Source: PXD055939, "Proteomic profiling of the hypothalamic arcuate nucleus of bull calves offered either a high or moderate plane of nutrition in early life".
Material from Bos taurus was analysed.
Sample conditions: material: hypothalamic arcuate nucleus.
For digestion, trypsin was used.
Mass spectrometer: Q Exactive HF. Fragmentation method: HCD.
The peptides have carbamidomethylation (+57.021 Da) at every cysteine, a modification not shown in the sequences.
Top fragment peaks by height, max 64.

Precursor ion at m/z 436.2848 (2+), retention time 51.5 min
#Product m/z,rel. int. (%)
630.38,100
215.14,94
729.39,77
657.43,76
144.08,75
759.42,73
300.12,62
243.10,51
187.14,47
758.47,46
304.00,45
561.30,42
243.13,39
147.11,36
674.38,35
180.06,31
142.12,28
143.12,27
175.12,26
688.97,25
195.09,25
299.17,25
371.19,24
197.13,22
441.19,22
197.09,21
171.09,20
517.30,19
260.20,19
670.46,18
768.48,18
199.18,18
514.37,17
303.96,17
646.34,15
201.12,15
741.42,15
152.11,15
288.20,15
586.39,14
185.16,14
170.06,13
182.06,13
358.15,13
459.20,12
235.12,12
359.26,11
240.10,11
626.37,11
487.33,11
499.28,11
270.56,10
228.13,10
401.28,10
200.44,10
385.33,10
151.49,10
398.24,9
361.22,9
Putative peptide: LTAVQVLK
Confidence in the match: firm, 99%
Mods: none
Theoretical neutral mass: 870.5539 Da
Share of listed intensity explained: 25%
Bonds covered: 7 of 7
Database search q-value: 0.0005
Observed mass: 870.555 Da
Annotation:
- 147.11: y1
- 260.20: y2
- 359.26: y3
- 487.33: y4
- 586.39: y5
- 657.43: y6
- 758.47: y7
- 215.14: b2
- 197.13: b2-H2O
- 187.14: a2
- 299.17: int(AVQ)
- 398.24: int(AVQV)